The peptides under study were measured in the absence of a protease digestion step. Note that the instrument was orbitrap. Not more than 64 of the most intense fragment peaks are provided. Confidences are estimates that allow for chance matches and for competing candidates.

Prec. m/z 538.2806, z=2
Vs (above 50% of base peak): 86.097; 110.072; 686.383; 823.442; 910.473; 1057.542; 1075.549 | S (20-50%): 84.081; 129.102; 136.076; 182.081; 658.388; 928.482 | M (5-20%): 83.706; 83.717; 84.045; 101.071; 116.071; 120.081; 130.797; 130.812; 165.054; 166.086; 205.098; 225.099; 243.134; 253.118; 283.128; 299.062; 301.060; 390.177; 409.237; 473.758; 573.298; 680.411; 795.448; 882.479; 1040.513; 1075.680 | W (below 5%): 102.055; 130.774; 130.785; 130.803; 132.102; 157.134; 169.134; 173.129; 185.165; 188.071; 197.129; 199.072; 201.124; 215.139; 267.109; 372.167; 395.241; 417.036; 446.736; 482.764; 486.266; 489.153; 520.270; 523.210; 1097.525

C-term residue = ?
The residue is phenylalanine (F).

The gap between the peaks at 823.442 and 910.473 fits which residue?
gap=87.031; residue=serine (S); residue mass=87.032

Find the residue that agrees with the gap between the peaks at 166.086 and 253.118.
The residue matching the gap of 87.032 is serine (S), residue mass 87.032.

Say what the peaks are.
| m/z | ion |
|---|---|
| 166.086 | y1 |
| 253.118 | y2 |
| 390.177 | y3 |
| 486.266 | b4 |
| 573.298 | b5 |
| 686.383 | b6 |
| 823.442 | b7 |
| 910.473 | b8 |
| 372.167 | y3-H2O |
| 446.736 | b8-H2O++ |
| 658.388 | a6 |
| 795.448 | a7 |
| 882.479 | a8 |
| 1075.549 | precursor |
| 173.129 | int SL-CO |
| 201.124 | int SL |
| 215.139 | int LE-CO |
| 225.099 | int HS |
| 243.134 | int LE |
| 84.045 | E-H2O immonium |
| 86.097 | L/I immonium |
| 102.055 | E immonium |
| 110.072 | H immonium |
| 120.081 | F immonium |

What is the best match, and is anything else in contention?
RSLESLHSF
Estimated probability: 0.99
Next best: none close

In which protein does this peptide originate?
Plectin (PLEC, Q15149), residues 750 to 758.

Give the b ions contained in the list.
b4, b5, b6, b7 and b8.

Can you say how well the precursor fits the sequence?
Theoretical m/z 538.2802; mass error +0.8 ppm.

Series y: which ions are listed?
y1, y2 and y3.